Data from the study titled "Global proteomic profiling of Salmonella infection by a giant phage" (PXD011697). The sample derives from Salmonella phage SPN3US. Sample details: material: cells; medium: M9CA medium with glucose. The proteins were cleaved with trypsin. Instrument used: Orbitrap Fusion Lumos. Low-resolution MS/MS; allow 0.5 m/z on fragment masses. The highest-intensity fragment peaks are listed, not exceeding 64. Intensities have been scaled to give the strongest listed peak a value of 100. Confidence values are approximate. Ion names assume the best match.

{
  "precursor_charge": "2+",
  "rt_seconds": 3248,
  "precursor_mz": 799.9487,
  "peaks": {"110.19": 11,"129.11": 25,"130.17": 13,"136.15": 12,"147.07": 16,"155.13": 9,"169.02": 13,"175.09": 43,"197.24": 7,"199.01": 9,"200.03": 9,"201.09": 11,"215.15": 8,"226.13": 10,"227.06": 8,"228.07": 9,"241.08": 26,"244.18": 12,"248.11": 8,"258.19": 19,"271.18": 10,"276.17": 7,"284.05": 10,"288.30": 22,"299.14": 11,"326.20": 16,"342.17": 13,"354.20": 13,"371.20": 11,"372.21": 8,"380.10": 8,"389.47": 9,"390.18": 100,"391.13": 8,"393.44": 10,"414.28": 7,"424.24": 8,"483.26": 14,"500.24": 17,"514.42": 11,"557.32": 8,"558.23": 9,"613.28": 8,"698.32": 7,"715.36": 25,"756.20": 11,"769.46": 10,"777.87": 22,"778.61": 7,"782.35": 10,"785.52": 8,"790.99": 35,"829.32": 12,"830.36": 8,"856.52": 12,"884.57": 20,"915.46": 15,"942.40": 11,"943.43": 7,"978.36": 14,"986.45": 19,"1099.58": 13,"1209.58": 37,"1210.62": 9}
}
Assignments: 175.09: y1, 228.07: y2-18, 241.08: b2-17, 258.19: b2, 354.20: b3-17, 371.20: b3, 390.18: y4, 391.13: y4 M+1, 483.26: b4-17, 500.24: b4, 613.28: b5, 698.32: y7-17, 715.36: y7, 785.52: b7, 790.99: p-18^2, 856.52: a8, 884.57: b8, 915.46: y9, 986.45: y10, 1099.58: y11, 1209.58: b11
Likeliest peptide: TRLEIATVPLDSGAR
Probability correct: 99%
Modifications: none
Precursor mass error: +2.5 ppm
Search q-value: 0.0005
Measured neutral mass: 1597.883 Da